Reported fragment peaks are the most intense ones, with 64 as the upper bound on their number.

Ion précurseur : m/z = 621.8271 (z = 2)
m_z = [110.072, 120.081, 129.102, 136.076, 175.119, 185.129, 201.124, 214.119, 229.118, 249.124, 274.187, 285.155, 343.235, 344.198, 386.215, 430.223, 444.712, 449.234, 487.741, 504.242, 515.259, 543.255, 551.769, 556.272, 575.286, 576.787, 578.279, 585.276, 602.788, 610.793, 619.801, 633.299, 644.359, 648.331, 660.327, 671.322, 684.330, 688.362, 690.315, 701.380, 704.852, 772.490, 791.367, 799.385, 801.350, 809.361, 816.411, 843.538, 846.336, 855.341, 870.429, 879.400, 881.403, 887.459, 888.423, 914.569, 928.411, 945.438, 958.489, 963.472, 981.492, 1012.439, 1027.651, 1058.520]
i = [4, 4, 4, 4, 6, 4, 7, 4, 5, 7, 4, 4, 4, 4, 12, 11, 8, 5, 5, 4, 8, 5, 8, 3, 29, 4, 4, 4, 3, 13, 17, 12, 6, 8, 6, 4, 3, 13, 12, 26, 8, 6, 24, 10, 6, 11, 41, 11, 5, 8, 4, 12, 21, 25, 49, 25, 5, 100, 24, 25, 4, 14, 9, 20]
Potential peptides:
* AAAAAAQLAAEER (99%)
Modified residues: none | Molecular formula: C51H87N17O19 | Monoisotopic mass: 1241.6364 Da | Error: +2.6 ppm | Intensity explained: 11% | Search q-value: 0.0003 | Neutral mass: 1241.640 Da | Order not shown by the fragments: A6-Q7, L8-A9, A10-E12
What each peak is:
mz,ion
175.12,y(1)
214.12,b(3)
285.16,b(4)
504.24,y(4)
688.36,y(6)
870.43,y(8)-NH3
887.46,y(8)
958.49,y(9)

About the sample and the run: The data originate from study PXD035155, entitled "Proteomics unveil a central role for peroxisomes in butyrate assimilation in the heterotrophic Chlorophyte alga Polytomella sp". Organism(s): Polytomella sp. SAG 198.80. Conditions of this sample: strain: SAG 198.80; material: cells; medium: HAP medium with acetate (1 gC/L); time: exponential growth phase. The protein sample was treated with trypsin for digestion. The experiment used Q Exactive HF as its mass spectrometer.